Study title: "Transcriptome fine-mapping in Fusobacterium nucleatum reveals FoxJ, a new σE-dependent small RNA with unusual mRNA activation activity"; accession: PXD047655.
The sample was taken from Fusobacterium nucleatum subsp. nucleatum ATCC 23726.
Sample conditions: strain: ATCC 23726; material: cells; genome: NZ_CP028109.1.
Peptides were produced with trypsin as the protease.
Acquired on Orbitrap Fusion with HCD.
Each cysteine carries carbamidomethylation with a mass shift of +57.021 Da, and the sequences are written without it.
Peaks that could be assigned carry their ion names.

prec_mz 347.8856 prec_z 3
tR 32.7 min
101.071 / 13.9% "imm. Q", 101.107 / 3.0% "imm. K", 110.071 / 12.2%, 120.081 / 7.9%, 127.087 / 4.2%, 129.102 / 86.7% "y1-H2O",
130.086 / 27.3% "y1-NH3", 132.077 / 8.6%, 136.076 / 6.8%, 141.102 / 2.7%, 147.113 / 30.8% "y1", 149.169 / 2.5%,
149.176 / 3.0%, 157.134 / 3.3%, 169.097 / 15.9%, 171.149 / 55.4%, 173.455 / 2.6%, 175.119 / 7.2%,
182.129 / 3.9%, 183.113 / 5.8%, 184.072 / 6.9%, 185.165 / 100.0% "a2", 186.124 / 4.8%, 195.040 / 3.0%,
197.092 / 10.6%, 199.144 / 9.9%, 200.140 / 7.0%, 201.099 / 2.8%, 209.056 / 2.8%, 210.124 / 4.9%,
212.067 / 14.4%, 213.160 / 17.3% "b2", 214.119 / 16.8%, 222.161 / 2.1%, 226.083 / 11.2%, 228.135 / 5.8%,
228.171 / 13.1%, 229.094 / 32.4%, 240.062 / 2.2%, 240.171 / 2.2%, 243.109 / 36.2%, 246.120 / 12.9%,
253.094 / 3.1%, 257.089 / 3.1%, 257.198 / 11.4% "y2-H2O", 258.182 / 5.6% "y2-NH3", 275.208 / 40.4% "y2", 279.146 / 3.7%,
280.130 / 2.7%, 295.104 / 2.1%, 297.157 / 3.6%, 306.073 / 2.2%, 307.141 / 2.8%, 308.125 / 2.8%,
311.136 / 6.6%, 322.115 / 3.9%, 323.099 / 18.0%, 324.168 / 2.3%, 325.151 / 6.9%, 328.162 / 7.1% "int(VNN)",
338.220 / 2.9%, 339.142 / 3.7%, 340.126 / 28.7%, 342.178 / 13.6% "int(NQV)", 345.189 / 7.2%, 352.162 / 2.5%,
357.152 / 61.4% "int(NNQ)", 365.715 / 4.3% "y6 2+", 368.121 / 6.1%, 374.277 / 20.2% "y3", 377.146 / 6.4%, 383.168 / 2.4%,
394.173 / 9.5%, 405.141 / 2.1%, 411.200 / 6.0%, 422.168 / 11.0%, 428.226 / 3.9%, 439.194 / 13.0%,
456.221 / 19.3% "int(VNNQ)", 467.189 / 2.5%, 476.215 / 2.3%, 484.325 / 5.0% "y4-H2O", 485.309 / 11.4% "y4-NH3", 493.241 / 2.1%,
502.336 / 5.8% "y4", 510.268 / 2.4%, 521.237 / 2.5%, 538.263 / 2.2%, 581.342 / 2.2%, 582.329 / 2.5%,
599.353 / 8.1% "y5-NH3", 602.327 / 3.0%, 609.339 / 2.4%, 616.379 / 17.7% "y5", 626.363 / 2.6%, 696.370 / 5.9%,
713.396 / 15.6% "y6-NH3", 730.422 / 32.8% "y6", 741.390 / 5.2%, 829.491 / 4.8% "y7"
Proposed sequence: LVVNNQVKK
Reliability: confident
PTMs: none
Explained intensity: 51%
Organism: Fusobacterium nucleatum
Order taken from the database: L1-V2